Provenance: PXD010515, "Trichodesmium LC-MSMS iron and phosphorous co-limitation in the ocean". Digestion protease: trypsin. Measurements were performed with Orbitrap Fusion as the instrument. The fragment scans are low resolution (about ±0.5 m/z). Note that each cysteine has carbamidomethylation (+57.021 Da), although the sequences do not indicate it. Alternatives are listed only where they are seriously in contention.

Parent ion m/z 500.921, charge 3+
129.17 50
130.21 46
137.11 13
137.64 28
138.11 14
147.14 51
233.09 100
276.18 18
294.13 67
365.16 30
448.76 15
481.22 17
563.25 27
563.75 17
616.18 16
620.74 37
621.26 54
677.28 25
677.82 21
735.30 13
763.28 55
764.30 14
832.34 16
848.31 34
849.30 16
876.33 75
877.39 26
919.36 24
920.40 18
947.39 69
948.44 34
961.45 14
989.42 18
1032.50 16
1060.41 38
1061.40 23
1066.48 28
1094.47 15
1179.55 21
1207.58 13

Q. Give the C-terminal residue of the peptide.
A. That is lysine (K).

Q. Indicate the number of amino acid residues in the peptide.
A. 12 residues in total.

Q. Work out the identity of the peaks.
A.
y1 147.14
y2 294.13
y3 365.16
y7(2+) 448.76
y9(2+) 563.25
y10(2+) 621.26
y11(2+) 677.28
b7 876.33
b10 1207.58
y1-H2O 129.17
y2-H2O 276.18
a2 233.09
b7 iso1 877.39

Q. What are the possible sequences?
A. FLDNDRDFIAFK (99%)

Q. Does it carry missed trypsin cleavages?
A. 1 left uncut: after R6.

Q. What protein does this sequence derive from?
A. Ribosome maturation factor RimP (rimP, Q10XM0), residues 87 to 98.

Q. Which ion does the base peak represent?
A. m/z 233.09 is identified as a2, representing the first 2 residues (FL), charge 1+, minus CO.

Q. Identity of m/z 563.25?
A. The identity of the m/z 563.25 peak is y9(2+): the last 9 residues (NDRDFIAFK), charge 2+.